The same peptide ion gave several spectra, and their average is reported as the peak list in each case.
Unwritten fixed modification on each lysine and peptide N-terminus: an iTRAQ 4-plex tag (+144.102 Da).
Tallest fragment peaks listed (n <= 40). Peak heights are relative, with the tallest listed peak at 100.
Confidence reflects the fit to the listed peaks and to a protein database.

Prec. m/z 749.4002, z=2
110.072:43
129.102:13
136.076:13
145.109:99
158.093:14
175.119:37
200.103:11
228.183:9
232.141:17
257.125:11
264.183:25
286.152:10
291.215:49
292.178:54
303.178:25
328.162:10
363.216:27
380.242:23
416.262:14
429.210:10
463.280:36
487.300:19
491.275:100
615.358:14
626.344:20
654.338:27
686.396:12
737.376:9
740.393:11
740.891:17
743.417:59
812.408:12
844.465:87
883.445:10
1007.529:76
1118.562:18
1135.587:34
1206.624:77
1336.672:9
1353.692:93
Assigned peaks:
y1 +R: 175.119
y2 +G: 232.141
y3 +A: 303.178
y4 +I: 416.262
y5 +A: 487.300
y6 +Q: 615.358
y7 +A: 686.396
y8 +G: 743.417
y9 +T: 844.465
y10 +Y: 1007.529
y11 +Q: 1135.587
y12 +A: 1206.624
b1 +F: 292.178
b2 +A: 363.216
b3 +Q: 491.275
b4 +Y: 654.338
b6 +TG: 812.408
b7 +A: 883.445
y1-17: 158.093
y3-17: 286.152
y11-17: 1118.562
b5-18: 737.376
a1: 264.183
a3: 463.280
a4: 626.344
precursor-18^2: 740.393
precursor-17^2: 740.891
int(AQ): 200.103
int(GAQ): 257.125
int(GAQA): 328.162
immonium Y: 136.076
intact tag: 145.109
Peptide candidates:
  FAQYTGAQAIAGR - 99%
Modifications: only the fixed ones
Cleavages seen: 12 of 12
From protein: Small ribosomal subunit protein uS2 (RPS2, Q8IJD4)
Location: 89-101
Protein's organism: Plasmodium falciparum

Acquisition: Sample from Plasmodium falciparum. Fragment ions were generated by HCD.